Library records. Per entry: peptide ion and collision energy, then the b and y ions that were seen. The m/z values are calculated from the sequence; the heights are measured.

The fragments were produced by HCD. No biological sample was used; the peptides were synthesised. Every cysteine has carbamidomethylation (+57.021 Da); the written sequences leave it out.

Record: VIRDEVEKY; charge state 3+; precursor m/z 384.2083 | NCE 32
x: 182.08 | I: 65 | ann: y1+
x: 185.13 | I: 3 | ann: b3++
x: 213.16 | I: 6 | ann: b2+
x: 242.65 | I: 5 | ann: b4++
x: 307.17 | I: 5 | ann: b5++
x: 310.18 | I: 79 | ann: y2+
x: 369.26 | I: 5 | ann: b3+
x: 439.22 | I: 18 | ann: y3+
x: 469.73 | I: 32 | ann: y7++
x: 484.29 | I: 16 | ann: b4+
x: 526.27 | I: 66 | ann: y8++
x: 538.29 | I: 5 | ann: y4+
x: 613.33 | I: 100 | ann: b5+
x: 712.40 | I: 5 | ann: b6+
x: 841.44 | I: 5 | ann: b7+

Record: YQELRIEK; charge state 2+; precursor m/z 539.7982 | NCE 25
x: 147.11 | I: 25 | ann: y1+
x: 276.16 | I: 7 | ann: y2+
x: 292.13 | I: 55 | ann: b2+
x: 345.68 | I: 1 | ann: b5++
x: 389.24 | I: 4 | ann: y3+
x: 394.24 | I: 2 | ann: y6++
x: 402.22 | I: 1 | ann: b6++
x: 421.17 | I: 12 | ann: b3+
x: 458.27 | I: 30 | ann: y7++
x: 466.75 | I: 11 | ann: b7++
x: 545.34 | I: 13 | ann: y4+
x: 658.42 | I: 21 | ann: y5+
x: 690.36 | I: 5 | ann: b5+
x: 787.47 | I: 100 | ann: y6+
x: 803.44 | I: 9 | ann: b6+
x: 915.53 | I: 10 | ann: y7+
x: 932.48 | I: 33 | ann: b7+

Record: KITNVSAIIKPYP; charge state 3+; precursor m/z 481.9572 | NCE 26
x: 116.07 | I: 83 | ann: y1+
x: 242.19 | I: 16 | ann: b2+
x: 278.68 | I: 4 | ann: b5++
x: 279.13 | I: 5 | ann: y2+
x: 309.19 | I: 8 | ann: y5++
x: 322.19 | I: 19 | ann: b6++
x: 343.23 | I: 3 | ann: b3+
x: 357.71 | I: 3 | ann: b7++
x: 365.73 | I: 29 | ann: y6++
x: 376.19 | I: 60 | ann: y3+
x: 401.25 | I: 3 | ann: y7++
x: 414.25 | I: 2 | ann: b8++
x: 444.76 | I: 2 | ann: y8++
x: 457.28 | I: 46 | ann: b4+
x: 504.28 | I: 40 | ann: y4+
x: 556.35 | I: 68 | ann: b5+
x: 583.37 | I: 6 | ann: b11++
x: 617.37 | I: 100 | ann: y5+
x: 643.38 | I: 21 | ann: b6+
x: 664.90 | I: 25 | ann: b12++
x: 714.41 | I: 85 | ann: b7+
x: 730.45 | I: 43 | ann: y6+
x: 801.49 | I: 46 | ann: y7+
x: 827.50 | I: 21 | ann: b8+
x: 888.52 | I: 15 | ann: y8+
x: 940.58 | I: 13 | ann: b9+
x: 1068.68 | I: 2 | ann: b10+

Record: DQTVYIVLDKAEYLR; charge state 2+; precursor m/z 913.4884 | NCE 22
x: 175.12 | I: 28 | ann: y1+
x: 244.09 | I: 26 | ann: b2+
x: 345.14 | I: 34 | ann: b3+
x: 444.21 | I: 56 | ann: b4+
x: 451.27 | I: 16 | ann: y3+
x: 607.27 | I: 42 | ann: b5+
x: 651.35 | I: 24 | ann: y5+
x: 691.89 | I: 62 | ann: y11++
x: 720.36 | I: 42 | ann: b6+
x: 741.42 | I: 33 | ann: y12++
x: 779.44 | I: 76 | ann: y6+
x: 791.95 | I: 54 | ann: y13++
x: 819.42 | I: 31 | ann: b7+
x: 855.97 | I: 83 | ann: y14++
x: 894.47 | I: 70 | ann: y7+
x: 932.51 | I: 20 | ann: b8+
x: 1007.55 | I: 63 | ann: y8+
x: 1106.62 | I: 100 | ann: y9+
x: 1219.70 | I: 53 | ann: y10+
x: 1246.67 | I: 19 | ann: b11+
x: 1382.77 | I: 54 | ann: y11+

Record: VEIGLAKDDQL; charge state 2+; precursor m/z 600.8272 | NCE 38
x: 132.10 | I: 7 | ann: y1+
x: 229.12 | I: 100 | ann: b2+
x: 260.16 | I: 2 | ann: y2+
x: 342.20 | I: 2 | ann: b3+
x: 356.22 | I: 2 | ann: b7++
x: 399.22 | I: 6 | ann: b4+
x: 618.31 | I: 25 | ann: y5+
x: 689.35 | I: 22 | ann: y6+
x: 802.43 | I: 5 | ann: y7+
x: 859.45 | I: 20 | ann: y8+
x: 941.49 | I: 2 | ann: b9+
x: 972.54 | I: 7 | ann: y9+

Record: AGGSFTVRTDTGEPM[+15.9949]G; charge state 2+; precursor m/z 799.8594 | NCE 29
x: 223.07 | I: 11 | ann: y2+
x: 273.12 | I: 2 | ann: b4+
x: 320.13 | I: 100 | ann: y3+
x: 640.30 | I: 1 | ann: b13++
x: 688.83 | I: 2 | ann: b14++
x: 762.34 | I: 1 | ann: b15++
x: 776.40 | I: 3 | ann: b8+
x: 979.41 | I: 4 | ann: y9+
x: 992.48 | I: 7 | ann: b10+
x: 1078.48 | I: 2 | ann: y10+
x: 1093.53 | I: 5 | ann: b11+
x: 1150.55 | I: 4 | ann: b12+
x: 1179.53 | I: 3 | ann: y11+
x: 1279.59 | I: 76 | ann: b13+
x: 1326.60 | I: 1 | ann: y12+